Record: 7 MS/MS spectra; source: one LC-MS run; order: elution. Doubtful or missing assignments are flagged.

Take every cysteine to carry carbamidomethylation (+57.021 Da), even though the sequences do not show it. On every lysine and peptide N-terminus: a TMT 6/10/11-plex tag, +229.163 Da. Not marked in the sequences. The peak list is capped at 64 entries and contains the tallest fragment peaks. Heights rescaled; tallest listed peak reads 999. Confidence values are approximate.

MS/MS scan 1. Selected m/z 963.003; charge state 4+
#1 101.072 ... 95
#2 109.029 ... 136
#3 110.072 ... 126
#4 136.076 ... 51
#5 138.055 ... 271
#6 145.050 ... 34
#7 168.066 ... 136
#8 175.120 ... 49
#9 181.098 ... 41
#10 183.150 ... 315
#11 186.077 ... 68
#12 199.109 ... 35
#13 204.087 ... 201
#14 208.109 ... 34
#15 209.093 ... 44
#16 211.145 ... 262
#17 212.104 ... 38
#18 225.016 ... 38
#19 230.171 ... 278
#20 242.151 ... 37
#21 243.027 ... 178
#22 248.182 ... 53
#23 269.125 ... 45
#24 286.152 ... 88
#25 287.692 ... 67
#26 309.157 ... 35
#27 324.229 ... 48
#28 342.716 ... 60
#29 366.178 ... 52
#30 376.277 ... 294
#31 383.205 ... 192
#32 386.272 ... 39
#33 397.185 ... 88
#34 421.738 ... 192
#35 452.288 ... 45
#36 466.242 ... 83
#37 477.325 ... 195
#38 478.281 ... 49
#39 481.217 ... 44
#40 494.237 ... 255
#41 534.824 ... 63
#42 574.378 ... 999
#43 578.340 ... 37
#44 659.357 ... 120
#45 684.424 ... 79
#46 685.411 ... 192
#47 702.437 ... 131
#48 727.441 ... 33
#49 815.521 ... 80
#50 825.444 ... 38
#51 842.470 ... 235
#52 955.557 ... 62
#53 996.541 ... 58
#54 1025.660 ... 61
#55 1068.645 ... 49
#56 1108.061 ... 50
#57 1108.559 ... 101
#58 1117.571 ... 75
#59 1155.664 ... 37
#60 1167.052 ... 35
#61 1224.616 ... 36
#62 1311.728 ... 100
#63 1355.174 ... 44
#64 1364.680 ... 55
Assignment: RGAAAADLLSSS(ph)PESQHGGTQPPGGGQPLLQPTK
Certainty: low
Other possibilities: RGAAAADLLSS(ph)SPESQHGGTQPPGGGQPLLQPTK, very low; RGAAAADLLSSSPESQHGGT(ph)QPPGGGQPLLQPTK, very low; RGAAAADLLSSSPES(ph)QHGGTQPPGGGQPLLQPTK, very low
What each peak is, taking the likeliest candidate: 101.072: imm Q, 110.072: imm H, 181.098: internal PT-H2O, 183.150: internal PL-CO, 199.109: internal PT, 211.145: internal PL, 212.104: internal PGG, 230.171: intact tag, 242.151: internal LQ, 269.125: internal PGGG, 287.692: y3++, 309.157: internal PPGG, 324.229: internal PLL, 342.716: y4-H2O++, 366.178: internal PPGGG, 376.277: y1+, 386.272: b1+, 397.185: internal PGGGQ, 421.738: b7++, 452.288: internal QPLL, 477.325: y2+, 478.281: b8++, 494.237: internal PPGGGQ, 534.824: b9++, 574.378: y3+, 578.340: b10++, 684.424: y4-H2O+, 685.411: y4-NH3+, 702.437: y4+, 727.441: b6+, 815.521: y5+, 825.444: b7-NH3+, 842.470: b7+, 955.557: b8+, 1025.660: y7+, 1068.645: b9+, 1155.664: b10+, 1311.728: b12-H3PO4+

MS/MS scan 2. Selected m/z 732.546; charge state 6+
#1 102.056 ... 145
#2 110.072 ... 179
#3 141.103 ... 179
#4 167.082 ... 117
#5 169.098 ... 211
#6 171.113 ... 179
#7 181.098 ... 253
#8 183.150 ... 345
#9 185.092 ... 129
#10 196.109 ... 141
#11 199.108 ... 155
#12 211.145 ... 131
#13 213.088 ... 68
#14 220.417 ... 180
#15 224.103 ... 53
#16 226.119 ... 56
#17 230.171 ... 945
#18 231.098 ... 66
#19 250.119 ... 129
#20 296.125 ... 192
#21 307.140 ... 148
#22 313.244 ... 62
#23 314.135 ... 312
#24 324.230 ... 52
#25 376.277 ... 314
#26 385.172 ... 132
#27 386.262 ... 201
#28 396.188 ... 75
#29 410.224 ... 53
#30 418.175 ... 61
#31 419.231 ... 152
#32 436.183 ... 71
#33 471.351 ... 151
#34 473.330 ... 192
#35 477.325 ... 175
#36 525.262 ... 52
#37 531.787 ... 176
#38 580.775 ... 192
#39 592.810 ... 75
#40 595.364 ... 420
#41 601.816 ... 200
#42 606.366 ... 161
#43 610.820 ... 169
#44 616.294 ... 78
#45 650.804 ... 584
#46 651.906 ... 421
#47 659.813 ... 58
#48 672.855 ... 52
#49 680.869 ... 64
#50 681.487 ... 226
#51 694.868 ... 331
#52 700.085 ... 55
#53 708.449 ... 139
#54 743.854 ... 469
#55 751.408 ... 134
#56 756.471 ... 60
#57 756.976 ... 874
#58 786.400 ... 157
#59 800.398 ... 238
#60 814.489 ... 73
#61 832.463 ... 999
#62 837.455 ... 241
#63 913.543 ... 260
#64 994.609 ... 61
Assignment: RHSGTS(ph)PQASPALLTEEGS(ph)PTAPTDPILKPEETK
Certainty: low
Other possibilities: RHSGTS(ph)PQASPALLT(ph)EEGSPTAPTDPILKPEETK, very low; RHSGTS(ph)PQASPALLTEEGSPT(ph)APTDPILKPEETK, very low; RHSGT(ph)SPQASPALLTEEGS(ph)PTAPTDPILKPEETK, very low
What each peak is, taking the likeliest candidate: 102.056: imm E, 110.072: imm H, 141.103: internal PA-CO, 167.082: internal SP-H2O, 169.098: internal PA, 171.113: internal PT-CO, 181.098: internal PT-H2O, 183.150: internal PI-CO, 185.092: internal SP, 199.108: internal PT, 211.145: internal PI, 213.088: internal DP, 226.119: internal PQ, 230.171: intact tag, 231.098: internal TE, 296.125: internal PTD-H2O, 314.135: internal PTD, 324.230: internal PIL, 376.277: y1+, 385.172: internal APTD, 419.231: b6-H3PO4++, 471.351: internal LK, 477.325: y2+, 531.787: b8-H3PO4++, 580.775: b8++, 595.364: y6++, 606.366: y3+, 610.820: b10-H3PO4++, 616.294: b9++, 650.804: b10-H2O++, 651.906: y7++, 659.813: b10++, 681.487: internal PILK, 694.868: b12-H3PO4++, 708.449: y8++, 743.854: b12++, 751.408: b5-NH3+, 756.976: y9++, 800.398: b13++, 814.489: y10++, 832.463: y5+, 837.455: b6-H3PO4+, 913.543: y12++

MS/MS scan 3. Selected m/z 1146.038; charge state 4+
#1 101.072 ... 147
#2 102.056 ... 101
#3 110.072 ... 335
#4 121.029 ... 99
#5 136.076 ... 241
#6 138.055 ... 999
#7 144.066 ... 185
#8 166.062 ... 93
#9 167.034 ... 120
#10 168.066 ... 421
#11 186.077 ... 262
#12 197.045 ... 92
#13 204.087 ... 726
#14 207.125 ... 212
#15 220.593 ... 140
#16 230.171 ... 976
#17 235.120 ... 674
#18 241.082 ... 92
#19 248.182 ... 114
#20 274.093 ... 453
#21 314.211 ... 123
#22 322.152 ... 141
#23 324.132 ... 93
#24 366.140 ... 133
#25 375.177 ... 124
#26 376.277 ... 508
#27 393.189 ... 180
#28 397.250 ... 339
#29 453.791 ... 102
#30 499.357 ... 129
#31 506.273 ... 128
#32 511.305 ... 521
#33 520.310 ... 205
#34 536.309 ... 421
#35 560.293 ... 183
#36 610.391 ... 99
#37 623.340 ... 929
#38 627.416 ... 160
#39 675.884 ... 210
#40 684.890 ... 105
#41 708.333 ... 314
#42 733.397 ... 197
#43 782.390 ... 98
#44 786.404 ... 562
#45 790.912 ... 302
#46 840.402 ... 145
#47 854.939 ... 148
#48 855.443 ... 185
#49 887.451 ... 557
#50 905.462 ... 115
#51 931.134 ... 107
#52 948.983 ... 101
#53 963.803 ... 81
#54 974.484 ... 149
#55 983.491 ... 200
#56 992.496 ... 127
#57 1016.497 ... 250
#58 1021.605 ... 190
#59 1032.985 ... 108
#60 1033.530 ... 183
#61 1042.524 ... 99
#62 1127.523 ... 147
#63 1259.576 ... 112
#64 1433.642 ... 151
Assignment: IRQPS(ph)IDLTDDDQTSSVPHSAISDIM(ox)SSDQETYSCK
Certainty: very high
Share of listed intensity explained: 63%
Cleavages seen: 12 of 35
Stretches of unproven order: I1-R2, P4-D7, L8-D11, D12-M26, D29-Q30
What each peak is: 101.072: imm Q, 102.056: imm E, 110.072: imm H, 136.076: imm Y, 207.125: internal PH-CO, 230.171: intact tag, 235.120: internal PH, 314.211: b3++, 322.152: internal PHS, 376.277: y1+, 393.189: internal PHSA, 397.250: b5-H3PO4++, 453.791: b6-H3PO4++, 499.357: b2+, 506.273: internal PHSAI, 511.305: b7-H3PO4++, 536.309: y2+, 560.293: b7++, 610.391: b3-NH3+, 623.340: y3+, 627.416: b3+, 675.884: b10-H3PO4++, 733.397: b11-H3PO4++, 782.390: b11++, 786.404: y4+, 790.912: b12-H3PO4++, 854.939: b13-H3PO4++, 855.443: b13-H3PO4++ M+1, 887.451: y5+, 905.462: b14-H3PO4++, 948.983: b15-H3PO4++, 992.496: b16-H3PO4++, 1016.497: y6+, 1021.605: b7-H3PO4+, 1127.523: y7-NH3+, 1259.576: y8+, 1433.642: y10+

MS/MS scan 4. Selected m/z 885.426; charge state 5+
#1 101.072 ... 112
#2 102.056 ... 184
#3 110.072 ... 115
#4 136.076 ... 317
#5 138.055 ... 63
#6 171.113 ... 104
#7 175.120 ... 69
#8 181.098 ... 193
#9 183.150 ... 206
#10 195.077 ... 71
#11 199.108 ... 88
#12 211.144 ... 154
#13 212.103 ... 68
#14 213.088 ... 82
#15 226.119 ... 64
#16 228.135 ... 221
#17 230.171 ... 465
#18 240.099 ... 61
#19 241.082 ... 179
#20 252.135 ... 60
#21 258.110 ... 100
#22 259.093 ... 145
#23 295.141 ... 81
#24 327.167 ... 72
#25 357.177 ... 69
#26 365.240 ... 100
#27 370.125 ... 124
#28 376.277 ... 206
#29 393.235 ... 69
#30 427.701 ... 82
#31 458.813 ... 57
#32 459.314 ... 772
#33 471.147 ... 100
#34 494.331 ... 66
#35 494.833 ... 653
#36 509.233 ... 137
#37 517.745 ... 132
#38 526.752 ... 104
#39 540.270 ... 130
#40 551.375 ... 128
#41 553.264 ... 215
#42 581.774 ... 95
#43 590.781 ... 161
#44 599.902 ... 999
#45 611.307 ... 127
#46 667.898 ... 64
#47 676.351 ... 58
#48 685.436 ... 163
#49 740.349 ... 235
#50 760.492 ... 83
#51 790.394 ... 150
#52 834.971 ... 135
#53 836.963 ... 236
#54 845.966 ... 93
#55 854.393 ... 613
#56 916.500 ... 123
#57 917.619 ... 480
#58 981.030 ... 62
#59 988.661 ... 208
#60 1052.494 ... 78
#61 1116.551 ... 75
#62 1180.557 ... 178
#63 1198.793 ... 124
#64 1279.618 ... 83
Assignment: YM(ox)AENPTAGVVQEEEEDNLEYDS(ph)DGNPIAPSKK
Certainty: very high
Share of listed intensity explained: 79%
Cleavages seen: 14 of 32
Stretches of unproven order: P6-T7, A8-G9, V11-D24, G25-N26, P30-K32
What each peak is: 101.072: imm Q, 102.056: imm E, 136.076: imm Y, 171.113: internal PT-CO, 181.098: internal PT-H2O, 183.150: internal PI-CO, 199.108: internal PT, 211.144: internal PI, 212.103: internal NP, 228.135: internal VQ, 230.171: intact tag, 240.099: internal QE-H2O, 241.082: internal EE-H2O, 258.110: internal QE, 259.093: internal EE, 327.167: internal PTAG, 357.177: internal VQE, 365.240: a1+, 376.277: y1+, 393.235: b1+, 459.314: y4++, 494.833: y5++, 540.270: b2+, 551.375: y6++, 599.902: y7++, 611.307: b3+, 676.351: b4-CH4SO+, 685.436: y9++, 740.349: b4+, 790.394: b5-CH4SO+, 834.971: y12-H3PO4++, 854.393: b5+, 916.500: y13-H3PO4++, 917.619: y4+, 981.030: y14-H3PO4++, 988.661: y5+, 1052.494: b7+, 1116.551: b9-CH4SO+, 1180.557: b9+, 1198.793: y7+, 1279.618: b10+

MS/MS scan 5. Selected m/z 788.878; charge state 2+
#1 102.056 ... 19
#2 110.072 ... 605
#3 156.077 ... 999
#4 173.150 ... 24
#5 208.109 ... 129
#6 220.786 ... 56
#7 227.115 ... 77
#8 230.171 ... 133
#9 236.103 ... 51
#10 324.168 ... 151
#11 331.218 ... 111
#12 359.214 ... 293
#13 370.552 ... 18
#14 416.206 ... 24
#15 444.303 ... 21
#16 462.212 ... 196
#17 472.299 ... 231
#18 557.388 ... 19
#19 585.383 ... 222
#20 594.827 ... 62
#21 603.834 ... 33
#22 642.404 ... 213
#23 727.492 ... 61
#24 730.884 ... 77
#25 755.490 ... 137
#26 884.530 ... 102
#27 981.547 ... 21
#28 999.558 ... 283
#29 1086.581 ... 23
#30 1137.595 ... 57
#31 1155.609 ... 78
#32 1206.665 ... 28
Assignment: ELLGLEDSS(ph)PAH
Certainty: very high
Share of listed intensity explained: 83%
Cleavages seen: 10 of 11
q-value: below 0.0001
Stretches of unproven order: S8-S9
What each peak is: 102.056: imm E, 110.072: imm H, 156.077: y1+, 227.115: y2+, 230.171: intact tag, 324.168: y3+, 331.218: a1+, 359.214: b1+, 444.303: a2+, 472.299: b2+, 557.388: a3+, 585.383: b3+, 642.404: b4+, 727.492: a5+, 755.490: b5+, 884.530: b6+, 981.547: b7-H2O+, 999.558: b7+, 1155.609: b9-H3PO4+

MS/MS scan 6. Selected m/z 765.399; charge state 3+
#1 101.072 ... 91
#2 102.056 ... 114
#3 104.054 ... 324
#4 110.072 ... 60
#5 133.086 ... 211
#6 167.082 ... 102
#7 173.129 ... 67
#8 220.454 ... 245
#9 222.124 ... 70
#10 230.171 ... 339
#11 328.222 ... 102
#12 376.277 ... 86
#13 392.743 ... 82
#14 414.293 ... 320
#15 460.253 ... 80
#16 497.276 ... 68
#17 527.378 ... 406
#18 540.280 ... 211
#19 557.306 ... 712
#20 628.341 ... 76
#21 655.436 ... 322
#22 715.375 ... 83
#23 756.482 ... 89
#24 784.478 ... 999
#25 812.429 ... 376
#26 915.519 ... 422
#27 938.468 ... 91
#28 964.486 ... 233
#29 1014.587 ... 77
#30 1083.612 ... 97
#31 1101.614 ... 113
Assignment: LAIQEMVSLTS(ph)PSAPPTSR
Certainty: moderate
Other possibilities: LAIQEMVSLT(ph)SPSAPPTSR, very low
What each peak is, taking the likeliest candidate: 101.072: imm Q, 102.056: imm E, 104.054: imm M, 230.171: intact tag, 414.293: b2+, 460.253: y4+, 527.378: b3+, 540.280: y5-NH3+, 557.306: y5+, 628.341: y6+, 655.436: b4+, 715.375: y7+, 756.482: a5+, 784.478: b5+, 812.429: y8+, 915.519: b6+, 1014.587: b7+, 1083.612: b8-H2O+, 1101.614: b8+

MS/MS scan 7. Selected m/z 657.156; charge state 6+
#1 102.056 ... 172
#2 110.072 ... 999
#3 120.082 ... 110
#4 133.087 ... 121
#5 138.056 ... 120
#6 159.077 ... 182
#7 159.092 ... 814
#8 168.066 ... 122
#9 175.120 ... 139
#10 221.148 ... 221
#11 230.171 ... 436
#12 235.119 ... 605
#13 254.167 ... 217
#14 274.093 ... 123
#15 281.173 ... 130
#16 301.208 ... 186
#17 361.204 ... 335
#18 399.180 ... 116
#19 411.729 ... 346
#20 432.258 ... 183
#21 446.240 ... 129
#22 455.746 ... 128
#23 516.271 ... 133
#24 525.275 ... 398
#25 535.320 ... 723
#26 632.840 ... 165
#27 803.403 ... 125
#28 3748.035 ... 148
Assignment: APHWTS(ph)ASLTEAAAHPHSPEM(ox)KDQGGAGEGLSR
Certainty: low
Other possibilities: APHWTSAS(ph)LTEAAAHPHSPEM(ox)KDQGGAGEGLSR, very low; APHWTSASLTEAAAHPHS(ph)PEM(ox)KDQGGAGEGLSR, very low
What each peak is, taking the likeliest candidate: 102.056: imm E, 110.072: imm H, 159.077: internal AS, 159.092: imm W, 175.120: y1+, 230.171: intact tag, 235.119: internal PH, 301.208: b1+, 361.204: b4++, 411.729: b5++, 432.258: y4+, 446.240: b6-H3PO4++, 525.275: b8-H3PO4++, 535.320: b3+, 803.403: y9+

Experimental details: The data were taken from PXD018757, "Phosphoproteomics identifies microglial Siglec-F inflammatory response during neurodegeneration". Material from Mus musculus was analysed. The peptides result from digestion with trypsin. The technique used to fragment the peptides was HCD.